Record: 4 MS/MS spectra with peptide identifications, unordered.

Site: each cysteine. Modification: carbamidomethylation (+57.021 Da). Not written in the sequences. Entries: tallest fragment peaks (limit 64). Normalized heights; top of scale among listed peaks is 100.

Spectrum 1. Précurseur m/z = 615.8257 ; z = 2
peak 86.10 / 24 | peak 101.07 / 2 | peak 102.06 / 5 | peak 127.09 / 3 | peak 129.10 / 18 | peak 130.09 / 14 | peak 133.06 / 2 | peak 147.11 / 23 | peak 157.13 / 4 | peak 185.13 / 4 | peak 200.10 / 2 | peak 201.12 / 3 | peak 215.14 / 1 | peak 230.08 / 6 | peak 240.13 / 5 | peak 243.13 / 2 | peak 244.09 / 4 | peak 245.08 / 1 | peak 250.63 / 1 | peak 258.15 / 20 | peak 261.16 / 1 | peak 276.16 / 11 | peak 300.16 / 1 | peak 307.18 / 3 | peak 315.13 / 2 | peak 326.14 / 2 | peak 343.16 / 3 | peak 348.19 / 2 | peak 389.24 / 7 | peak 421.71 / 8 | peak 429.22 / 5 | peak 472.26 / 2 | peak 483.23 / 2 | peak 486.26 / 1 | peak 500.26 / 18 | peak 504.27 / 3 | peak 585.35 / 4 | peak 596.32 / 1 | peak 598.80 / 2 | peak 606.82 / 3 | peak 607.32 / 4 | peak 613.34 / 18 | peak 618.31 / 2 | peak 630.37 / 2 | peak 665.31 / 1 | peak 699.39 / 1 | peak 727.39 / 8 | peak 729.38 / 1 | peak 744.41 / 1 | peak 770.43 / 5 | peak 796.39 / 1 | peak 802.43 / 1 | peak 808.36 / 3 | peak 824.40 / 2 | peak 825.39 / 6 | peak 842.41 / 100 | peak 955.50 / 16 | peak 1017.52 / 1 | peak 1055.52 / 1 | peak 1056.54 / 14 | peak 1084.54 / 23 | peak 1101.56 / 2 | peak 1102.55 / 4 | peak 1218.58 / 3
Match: QQDKNLN[+0.9840]IEK - 90%
Fragment matches:
peak 86.10 / 24 (Imm-L/I) | peak 101.07 / 2 (a1) | peak 102.06 / 5 (Imm-E) | peak 127.09 / 3 (unassigned) | peak 129.10 / 18 (y1-H2O) | peak 130.09 / 14 (y1-NH3) | peak 133.06 / 2 (unassigned) | peak 147.11 / 23 (y1) | peak 157.13 / 4 (unassigned) | peak 185.13 / 4 (unassigned) | peak 200.10 / 2 (unassigned) | peak 201.12 / 3 (unassigned) | peak 215.14 / 1 (internal IE-CO) | peak 230.08 / 6 (unassigned) | peak 240.13 / 5 (unassigned) | peak 243.13 / 2 (internal IE) | peak 244.09 / 4 (internal QD) | peak 245.08 / 1 (unassigned) | peak 250.63 / 1 (unassigned) | peak 258.15 / 20 (y2-H2O) | peak 261.16 / 1 (unassigned) | peak 276.16 / 11 (y2) | peak 300.16 / 1 (unassigned) | peak 307.18 / 3 (unassigned) | peak 315.13 / 2 (unassigned) | peak 326.14 / 2 (unassigned) | peak 343.16 / 3 (internal NLN[+0.9840]) | peak 348.19 / 2 (unassigned) | peak 389.24 / 7 (y3) | peak 421.71 / 8 (b7^2) | peak 429.22 / 5 (unassigned) | peak 472.26 / 2 (a4) | peak 483.23 / 2 (b4-NH3) | peak 486.26 / 1 (y4-H2O) | peak 500.26 / 18 (b4) | peak 504.27 / 3 (y4) | peak 585.35 / 4 (unassigned) | peak 596.32 / 1 (unassigned) | peak 598.80 / 2 (unassigned) | peak 606.82 / 3 (precursor-H2O^2) | peak 607.32 / 4 (precursor-NH3^2) | peak 613.34 / 18 (unassigned) | peak 618.31 / 2 (unassigned) | peak 630.37 / 2 (unassigned) | peak 665.31 / 1 (unassigned) | peak 699.39 / 1 (a6) | peak 727.39 / 8 (b6) | peak 729.38 / 1 (unassigned) | peak 744.41 / 1 (unassigned) | peak 770.43 / 5 (unassigned) | peak 796.39 / 1 (unassigned) | peak 802.43 / 1 (unassigned) | peak 808.36 / 3 (unassigned) | peak 824.40 / 2 (b7-H2O) | peak 825.39 / 6 (b7-NH3) | peak 842.41 / 100 (b7) | peak 955.50 / 16 (b8) | peak 1017.52 / 1 (unassigned) | peak 1055.52 / 1 (unassigned) | peak 1056.54 / 14 (a9) | peak 1084.54 / 23 (b9) | peak 1101.56 / 2 (unassigned) | peak 1102.55 / 4 (y9) | peak 1218.58 / 3 (unassigned)

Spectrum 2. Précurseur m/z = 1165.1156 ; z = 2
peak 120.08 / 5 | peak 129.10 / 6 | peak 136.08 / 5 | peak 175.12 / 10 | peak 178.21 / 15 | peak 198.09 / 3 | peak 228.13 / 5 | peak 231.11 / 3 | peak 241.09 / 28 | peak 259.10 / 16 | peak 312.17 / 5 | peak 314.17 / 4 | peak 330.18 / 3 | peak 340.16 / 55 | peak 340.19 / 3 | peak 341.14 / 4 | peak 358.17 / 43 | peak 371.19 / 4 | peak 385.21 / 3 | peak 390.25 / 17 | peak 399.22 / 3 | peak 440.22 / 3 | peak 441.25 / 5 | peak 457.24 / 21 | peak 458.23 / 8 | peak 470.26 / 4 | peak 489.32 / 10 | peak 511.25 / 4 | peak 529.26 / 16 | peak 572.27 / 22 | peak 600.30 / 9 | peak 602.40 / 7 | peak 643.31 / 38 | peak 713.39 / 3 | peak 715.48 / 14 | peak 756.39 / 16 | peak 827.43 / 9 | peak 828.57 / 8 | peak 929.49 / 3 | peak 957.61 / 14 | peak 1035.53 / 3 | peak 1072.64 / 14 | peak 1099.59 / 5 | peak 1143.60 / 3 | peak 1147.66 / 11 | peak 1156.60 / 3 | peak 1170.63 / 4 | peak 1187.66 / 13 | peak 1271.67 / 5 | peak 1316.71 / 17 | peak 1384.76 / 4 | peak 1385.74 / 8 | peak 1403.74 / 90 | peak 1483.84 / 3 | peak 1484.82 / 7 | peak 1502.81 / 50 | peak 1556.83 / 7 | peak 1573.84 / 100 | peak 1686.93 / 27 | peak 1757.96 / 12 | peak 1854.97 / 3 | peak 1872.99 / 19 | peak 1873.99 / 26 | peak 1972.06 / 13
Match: [+42.0106]-AGSVVDAIAVSEDDEILLVSKR as its M+1 isotope - 99%
Fragment matches:
peak 120.08 / 5 (unassigned) | peak 129.10 / 6 (unassigned) | peak 136.08 / 5 (unassigned) | peak 175.12 / 10 (y1) | peak 178.21 / 15 (unassigned) | peak 198.09 / 3 (unassigned) | peak 228.13 / 5 (unassigned) | peak 231.11 / 3 (unassigned) | peak 241.09 / 28 (unassigned) | peak 259.10 / 16 (unassigned) | peak 312.17 / 5 (unassigned) | peak 314.17 / 4 (internal VVD) | peak 330.18 / 3 (unassigned) | peak 340.16 / 55 (unassigned) | peak 340.19 / 3 (unassigned) | peak 341.14 / 4 (unassigned) | peak 358.17 / 43 (unassigned) | peak 371.19 / 4 (internal DAIA) | peak 385.21 / 3 (internal VVDA) | peak 390.25 / 17 (y3) | peak 399.22 / 3 (internal VDAI) | peak 440.22 / 3 (unassigned) | peak 441.25 / 5 (unassigned) | peak 457.24 / 21 (unassigned) | peak 458.23 / 8 (unassigned) | peak 470.26 / 4 (unassigned) | peak 489.32 / 10 (y4) | peak 511.25 / 4 (unassigned) | peak 529.26 / 16 (unassigned) | peak 572.27 / 22 (unassigned) | peak 600.30 / 9 (unassigned) | peak 602.40 / 7 (y5) | peak 643.31 / 38 (unassigned) | peak 713.39 / 3 (unassigned) | peak 715.48 / 14 (y6) | peak 756.39 / 16 (unassigned) | peak 827.43 / 9 (unassigned) | peak 828.57 / 8 (y7) | peak 929.49 / 3 (unassigned) | peak 957.61 / 14 (y8) | peak 1035.53 / 3 (unassigned) | peak 1072.64 / 14 (y9) | peak 1099.59 / 5 (y21-NH3^2) | peak 1143.60 / 3 (unassigned) | peak 1147.66 / 11 (unassigned) | peak 1156.60 / 3 (unassigned) | peak 1170.63 / 4 (unassigned) | peak 1187.66 / 13 (y10) | peak 1271.67 / 5 (unassigned) | peak 1316.71 / 17 (y11) | peak 1384.76 / 4 (unassigned) | peak 1385.74 / 8 (unassigned) | peak 1403.74 / 90 (y12) | peak 1483.84 / 3 (unassigned) | peak 1484.82 / 7 (unassigned) | peak 1502.81 / 50 (y13) | peak 1556.83 / 7 (unassigned) | peak 1573.84 / 100 (y14) | peak 1686.93 / 27 (y15) | peak 1757.96 / 12 (y16) | peak 1854.97 / 3 (y17-H2O) | peak 1872.99 / 19 (y17) | peak 1873.99 / 26 (y17 iso1) | peak 1972.06 / 13 (y18)

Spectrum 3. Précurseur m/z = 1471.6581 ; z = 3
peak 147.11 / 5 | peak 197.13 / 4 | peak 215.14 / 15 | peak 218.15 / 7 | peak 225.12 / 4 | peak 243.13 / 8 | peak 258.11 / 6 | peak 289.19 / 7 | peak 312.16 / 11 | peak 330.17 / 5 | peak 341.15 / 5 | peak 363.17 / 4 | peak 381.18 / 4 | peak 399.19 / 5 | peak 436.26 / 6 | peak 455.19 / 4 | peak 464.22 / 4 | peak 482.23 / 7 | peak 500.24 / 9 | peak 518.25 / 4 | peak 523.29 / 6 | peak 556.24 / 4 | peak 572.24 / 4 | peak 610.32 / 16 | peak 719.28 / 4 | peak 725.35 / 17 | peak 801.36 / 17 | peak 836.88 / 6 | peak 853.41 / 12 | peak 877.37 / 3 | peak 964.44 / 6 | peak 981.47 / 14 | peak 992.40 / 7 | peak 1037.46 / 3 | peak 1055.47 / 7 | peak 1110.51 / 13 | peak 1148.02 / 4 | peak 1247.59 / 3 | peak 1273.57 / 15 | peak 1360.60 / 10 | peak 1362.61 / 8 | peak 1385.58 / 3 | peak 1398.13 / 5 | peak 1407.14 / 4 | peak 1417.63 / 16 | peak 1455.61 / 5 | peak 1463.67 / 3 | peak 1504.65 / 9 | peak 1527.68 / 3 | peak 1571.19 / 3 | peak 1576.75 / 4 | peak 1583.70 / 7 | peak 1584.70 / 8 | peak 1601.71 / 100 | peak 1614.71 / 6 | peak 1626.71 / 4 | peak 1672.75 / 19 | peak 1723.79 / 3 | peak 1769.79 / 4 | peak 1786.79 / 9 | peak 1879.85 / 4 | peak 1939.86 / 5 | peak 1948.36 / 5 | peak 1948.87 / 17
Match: EISSTPENNTLSSKEFDTLM[+15.9949]SGNQNAPSGSYEQQDSSFAAK - 99%
Fragment matches:
peak 147.11 / 5 (y1) | peak 197.13 / 4 (unassigned) | peak 215.14 / 15 (a2) | peak 218.15 / 7 (y2) | peak 225.12 / 4 (b2-H2O) | peak 243.13 / 8 (b2) | peak 258.11 / 6 (internal EQ) | peak 289.19 / 7 (y3) | peak 312.16 / 11 (b3-H2O) | peak 330.17 / 5 (b3) | peak 341.15 / 5 (internal PEN) | peak 363.17 / 4 (unassigned) | peak 381.18 / 4 (unassigned) | peak 399.19 / 5 (b4-H2O) | peak 436.26 / 6 (y4) | peak 455.19 / 4 (internal PENN) | peak 464.22 / 4 (unassigned) | peak 482.23 / 7 (y9-H2O^2) | peak 500.24 / 9 (b5-H2O) | peak 518.25 / 4 (b5) | peak 523.29 / 6 (y5) | peak 556.24 / 4 (internal PENNT) | peak 572.24 / 4 (unassigned) | peak 610.32 / 16 (y6) | peak 719.28 / 4 (unassigned) | peak 725.35 / 17 (y7) | peak 801.36 / 17 (y15^2) | peak 836.88 / 6 (y16^2) | peak 853.41 / 12 (y8) | peak 877.37 / 3 (unassigned) | peak 964.44 / 6 (y9-NH3) | peak 981.47 / 14 (y9) | peak 992.40 / 7 (unassigned) | peak 1037.46 / 3 (unassigned) | peak 1055.47 / 7 (b10-H2O) | peak 1110.51 / 13 (y10) | peak 1148.02 / 4 (unassigned) | peak 1247.59 / 3 (unassigned) | peak 1273.57 / 15 (unassigned) | peak 1360.60 / 10 (unassigned) | peak 1362.61 / 8 (b25-NH3^2) | peak 1385.58 / 3 (unassigned) | peak 1398.13 / 5 (b26-NH3^2) | peak 1407.14 / 4 (unassigned) | peak 1417.63 / 16 (y13) | peak 1455.61 / 5 (unassigned) | peak 1463.67 / 3 (unassigned) | peak 1504.65 / 9 (y14) | peak 1527.68 / 3 (unassigned) | peak 1571.19 / 3 (unassigned) | peak 1576.75 / 4 (unassigned) | peak 1583.70 / 7 (y15-H2O) | peak 1584.70 / 8 (y15-NH3) | peak 1601.71 / 100 (y15) | peak 1614.71 / 6 (unassigned) | peak 1626.71 / 4 (unassigned) | peak 1672.75 / 19 (y16) | peak 1723.79 / 3 (unassigned) | peak 1769.79 / 4 (unassigned) | peak 1786.79 / 9 (y17) | peak 1879.85 / 4 (b17) | peak 1939.86 / 5 (y36-NH3^2) | peak 1948.36 / 5 (y36^2) | peak 1948.87 / 17 (y36^2 iso1)

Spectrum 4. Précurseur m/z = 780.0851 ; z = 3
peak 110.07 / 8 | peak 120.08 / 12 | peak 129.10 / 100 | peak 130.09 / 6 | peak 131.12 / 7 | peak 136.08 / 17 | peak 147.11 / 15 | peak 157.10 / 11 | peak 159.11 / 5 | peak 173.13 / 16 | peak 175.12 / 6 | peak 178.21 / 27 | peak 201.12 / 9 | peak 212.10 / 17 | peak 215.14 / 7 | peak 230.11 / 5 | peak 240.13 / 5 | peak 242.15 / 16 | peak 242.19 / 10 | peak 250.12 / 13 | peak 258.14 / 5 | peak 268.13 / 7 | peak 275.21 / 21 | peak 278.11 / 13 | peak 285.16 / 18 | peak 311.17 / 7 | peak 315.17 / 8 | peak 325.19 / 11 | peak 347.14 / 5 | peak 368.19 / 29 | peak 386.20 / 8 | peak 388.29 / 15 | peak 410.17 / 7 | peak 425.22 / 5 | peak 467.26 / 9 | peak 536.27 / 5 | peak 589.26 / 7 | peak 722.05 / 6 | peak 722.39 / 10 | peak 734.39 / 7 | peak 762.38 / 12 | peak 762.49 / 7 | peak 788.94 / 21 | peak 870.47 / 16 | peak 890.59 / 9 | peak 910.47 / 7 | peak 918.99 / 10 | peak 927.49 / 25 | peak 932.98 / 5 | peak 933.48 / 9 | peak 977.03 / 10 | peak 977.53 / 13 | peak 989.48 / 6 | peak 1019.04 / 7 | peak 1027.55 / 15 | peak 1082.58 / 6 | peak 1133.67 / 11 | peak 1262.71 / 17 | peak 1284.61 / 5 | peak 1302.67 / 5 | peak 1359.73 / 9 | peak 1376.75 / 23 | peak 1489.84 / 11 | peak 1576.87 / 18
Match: [+42.0106]-IQ[+0.9840]TVNYSLNENEKNFILKK - 85% or another sequence or form - 15%
Fragment matches:
peak 110.07 / 8 (unassigned) | peak 120.08 / 12 (Imm-F) | peak 129.10 / 100 (y1-H2O) | peak 130.09 / 6 (y1-NH3) | peak 131.12 / 7 (unassigned) | peak 136.08 / 17 (Imm-Y) | peak 147.11 / 15 (y1) | peak 157.10 / 11 (unassigned) | peak 159.11 / 5 (unassigned) | peak 173.13 / 16 (internal TV-CO) | peak 175.12 / 6 (unassigned) | peak 178.21 / 27 (unassigned) | peak 201.12 / 9 (internal TV) | peak 212.10 / 17 (unassigned) | peak 215.14 / 7 (unassigned) | peak 230.11 / 5 (unassigned) | peak 240.13 / 5 (internal EK-H2O) | peak 242.15 / 16 (unassigned) | peak 242.19 / 10 (internal LK) | peak 250.12 / 13 (internal NY-CO) | peak 258.14 / 5 (internal EK) | peak 268.13 / 7 (unassigned) | peak 275.21 / 21 (y2) | peak 278.11 / 13 (internal NY) | peak 285.16 / 18 (unassigned) | peak 311.17 / 7 (unassigned) | peak 315.17 / 8 (internal TVN) | peak 325.19 / 11 (unassigned) | peak 347.14 / 5 (unassigned) | peak 368.19 / 29 (unassigned) | peak 386.20 / 8 (unassigned) | peak 388.29 / 15 (y3) | peak 410.17 / 7 (unassigned) | peak 425.22 / 5 (unassigned) | peak 467.26 / 9 (unassigned) | peak 536.27 / 5 (unassigned) | peak 589.26 / 7 (unassigned) | peak 722.05 / 6 (unassigned) | peak 722.39 / 10 (unassigned) | peak 734.39 / 7 (unassigned) | peak 762.38 / 12 (unassigned) | peak 762.49 / 7 (y6) | peak 788.94 / 21 (y13^2) | peak 870.47 / 16 (y14^2) | peak 890.59 / 9 (y7) | peak 910.47 / 7 (unassigned) | peak 918.99 / 10 (y15-NH3^2) | peak 927.49 / 25 (y15^2) | peak 932.98 / 5 (unassigned) | peak 933.48 / 9 (unassigned) | peak 977.03 / 10 (y16^2) | peak 977.53 / 13 (y16^2 iso1) | peak 989.48 / 6 (unassigned) | peak 1019.04 / 7 (y17-NH3^2) | peak 1027.55 / 15 (y17^2) | peak 1082.58 / 6 (unassigned) | peak 1133.67 / 11 (y9) | peak 1262.71 / 17 (y10) | peak 1284.61 / 5 (unassigned) | peak 1302.67 / 5 (unassigned) | peak 1359.73 / 9 (y11-NH3) | peak 1376.75 / 23 (y11) | peak 1489.84 / 11 (y12) | peak 1576.87 / 18 (y13)

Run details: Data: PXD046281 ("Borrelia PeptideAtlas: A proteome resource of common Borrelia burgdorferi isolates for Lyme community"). Sample: Borreliella burgdorferi. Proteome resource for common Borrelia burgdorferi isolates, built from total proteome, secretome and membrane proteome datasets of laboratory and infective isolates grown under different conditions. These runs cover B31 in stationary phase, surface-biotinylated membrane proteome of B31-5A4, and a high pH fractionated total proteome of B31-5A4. Cultured spirochetes; membrane proteins enriched by surface biotinylation, total proteome fractionated by high pH reversed-phase chromatography; tryptic digests analysed by LC-MS/MS (Q Exactive and other instruments).